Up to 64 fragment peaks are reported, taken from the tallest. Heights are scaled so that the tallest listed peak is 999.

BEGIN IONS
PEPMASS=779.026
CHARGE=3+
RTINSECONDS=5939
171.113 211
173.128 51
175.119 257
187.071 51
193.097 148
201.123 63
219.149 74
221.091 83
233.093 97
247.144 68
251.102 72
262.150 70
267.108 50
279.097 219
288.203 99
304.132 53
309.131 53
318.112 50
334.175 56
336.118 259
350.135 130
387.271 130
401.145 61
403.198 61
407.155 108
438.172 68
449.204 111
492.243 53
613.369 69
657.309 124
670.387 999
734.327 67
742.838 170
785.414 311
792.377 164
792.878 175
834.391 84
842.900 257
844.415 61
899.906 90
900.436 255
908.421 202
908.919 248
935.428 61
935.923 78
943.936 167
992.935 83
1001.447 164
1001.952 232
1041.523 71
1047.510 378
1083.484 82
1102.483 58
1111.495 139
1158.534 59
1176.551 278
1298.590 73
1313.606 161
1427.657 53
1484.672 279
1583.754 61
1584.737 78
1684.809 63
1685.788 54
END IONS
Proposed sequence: LGYDAMTVGNHEFDDGPEVLR (99%)
Mods: none
Chemical formula: C101H151N27O35S
Calculated monoisotopic mass: 2334.0587 Da
Share of listed intensity explained: 88%
Cleavages seen: 18 of 20
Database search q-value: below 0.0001
Protein match: Ser/Thr protein phosphatase/nucleotidase, putative (SPO2904, Q5LPE4)
Organism: Ruegeria pomeroyi
Neutral mass: 2334.056 Da
Residues the ladder does not order: A5-M6, P17-E18
Identified fragments:
m/z 175.119: y1
m/z 288.203: y2
m/z 387.271: y3
m/z 613.369: y5
m/z 670.387: y6
m/z 785.414: y7
m/z 900.436: y8
m/z 1047.510: y9
m/z 1176.551: y10
m/z 1313.606: y11
m/z 657.309: y11 2+
m/z 1427.657: y12
m/z 1484.672: y13
m/z 742.838: y13 2+
m/z 1583.754: y14
m/z 792.377: y14 2+
m/z 1684.809: y15
m/z 842.900: y15 2+
m/z 943.936: y17 2+
m/z 1001.447: y18 2+
m/z 1111.495: y20 2+
m/z 171.113: b2
m/z 334.175: b3
m/z 449.204: b4
m/z 908.421: b9
m/z 1158.534: y10-H2O
m/z 834.391: y15-NH3 2+
m/z 899.906: y16-NH3 2+
m/z 935.428: y17-NH3 2+
m/z 992.935: y18-NH3 2+
m/z 1102.483: y20-H2O 2+
m/z 173.128: int. TV-CO
m/z 187.071: int. DA
m/z 193.097: int. GY-CO
m/z 201.123: int. TV
m/z 221.091: int. GY
m/z 233.093: int. MT
m/z 251.102: int. YD-CO
m/z 267.108: int. HE
m/z 279.097: int. YD
m/z 304.132: int. AMT
m/z 309.131: int. GNH
m/z 318.112: int. DAM
m/z 336.118: int. GYD
m/z 350.135: int. YDA
m/z 403.198: int. AMTV
m/z 407.155: int. GYDA
m/z 438.172: int. GNHE
m/z 792.878: y14 2+ isotope
m/z 935.923: y17-NH3 2+ isotope
m/z 1001.952: y18 2+ isotope

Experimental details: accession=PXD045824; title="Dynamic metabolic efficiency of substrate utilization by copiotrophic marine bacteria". The study's record names Alteromonas macleodii and Ruegeria pomeroyi DSS-3. Experimental condition: strain: DSS-3; material: cells; medium: acetate. Digestion was done with trypsin. The experiment used Orbitrap Fusion as its mass spectrometer.